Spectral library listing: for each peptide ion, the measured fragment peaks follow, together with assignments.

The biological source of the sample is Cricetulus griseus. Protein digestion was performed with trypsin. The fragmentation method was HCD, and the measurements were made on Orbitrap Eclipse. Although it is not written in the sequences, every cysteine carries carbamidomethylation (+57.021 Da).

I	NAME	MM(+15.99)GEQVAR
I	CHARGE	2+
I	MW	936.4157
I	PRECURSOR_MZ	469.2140
# mz;height;ion
659.345;100.0;y6
129.102;78.2;
110.071;74.4;
660.333;64.5;
175.119;64.2;y1
198.058;63.0;
356.198;47.5;
104.053;37.2;imm M
102.055;28.3;imm E
806.376;28.0;y7
701.390;26.0;
147.113;25.2;
473.283;23.7;y4
136.075;23.4;
143.118;23.2;
437.216;23.2;prec-CH4SO++
195.077;22.9;
130.086;22.5;
259.074;22.0;
237.135;21.7;
711.392;21.5;
167.081;21.1;
101.071;21.0;imm Q
120.081;19.5;
475.263;18.0;
171.112;16.0;
215.084;15.7;b2-CH4SO
574.333;15.6;
450.215;15.3;
416.260;15.3;
766.376;14.7;
371.698;14.7;
215.138;14.3;
386.214;13.8;
702.378;13.7;
694.309;13.6;
742.390;13.5;
246.155;12.8;y2
279.080;12.7;b2
460.725;12.4;
Chance of being right: 85%
Next best: M(+15.99)MGEQVAR	15%